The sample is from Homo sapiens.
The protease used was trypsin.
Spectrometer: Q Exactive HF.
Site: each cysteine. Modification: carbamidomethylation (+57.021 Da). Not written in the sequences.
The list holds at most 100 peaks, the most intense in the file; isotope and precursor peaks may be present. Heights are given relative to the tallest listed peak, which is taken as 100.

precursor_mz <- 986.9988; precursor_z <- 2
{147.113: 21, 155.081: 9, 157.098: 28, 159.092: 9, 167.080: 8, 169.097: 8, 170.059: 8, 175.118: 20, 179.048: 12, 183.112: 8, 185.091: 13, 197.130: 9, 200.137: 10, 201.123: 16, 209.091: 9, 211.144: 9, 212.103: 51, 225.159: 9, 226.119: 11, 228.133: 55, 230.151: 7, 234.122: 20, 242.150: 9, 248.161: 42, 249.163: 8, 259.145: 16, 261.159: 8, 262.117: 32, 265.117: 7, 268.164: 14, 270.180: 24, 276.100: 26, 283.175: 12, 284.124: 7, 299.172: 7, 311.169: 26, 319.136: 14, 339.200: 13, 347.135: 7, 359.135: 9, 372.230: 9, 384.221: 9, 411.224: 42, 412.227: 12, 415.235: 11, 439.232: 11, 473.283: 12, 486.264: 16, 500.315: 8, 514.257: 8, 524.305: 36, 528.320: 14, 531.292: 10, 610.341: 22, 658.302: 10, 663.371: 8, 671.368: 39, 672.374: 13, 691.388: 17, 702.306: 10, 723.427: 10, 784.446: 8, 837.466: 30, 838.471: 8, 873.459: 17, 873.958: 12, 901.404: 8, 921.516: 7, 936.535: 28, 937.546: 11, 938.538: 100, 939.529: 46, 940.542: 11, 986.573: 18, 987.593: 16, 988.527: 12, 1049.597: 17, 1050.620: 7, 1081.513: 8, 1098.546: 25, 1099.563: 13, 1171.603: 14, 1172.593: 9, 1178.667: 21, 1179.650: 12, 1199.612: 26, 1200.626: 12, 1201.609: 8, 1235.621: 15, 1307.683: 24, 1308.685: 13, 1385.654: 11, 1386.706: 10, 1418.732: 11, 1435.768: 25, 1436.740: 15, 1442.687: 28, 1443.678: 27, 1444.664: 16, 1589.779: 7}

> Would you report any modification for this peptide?
No modifications to list.

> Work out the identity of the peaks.
147.11 (y1) | 248.16 (y2) | 411.22 (y3) | 524.31 (y4) | 671.37 (y5) | 784.45 (y6) | 938.54 (y8) | 1098.55 (y9) | 1199.61 (y10) | 1385.65 (y12) | 1442.69 (y13) | 1589.78 (y14) | 157.10 (b2) | 270.18 (b3) | 384.22 (b4) | 531.29 (b5) | 230.15 (y2-H2O) | 921.52 (y8-NH3) | 514.26 (b5-NH3) | 262.12 (internal-FGG) | 268.16 (internal-PGL) | 359.14 (internal-TCP) | 415.24 (internal-PGLF) | 249.16 (y2 iso1) | 412.23 (y3 iso1) | 672.37 (y5 iso1) | 1200.63 (y10 iso1) | 1443.68 (y13 iso1)

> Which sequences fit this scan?
1. GVLNFGGETCPGLFLYTK (confidence 99%)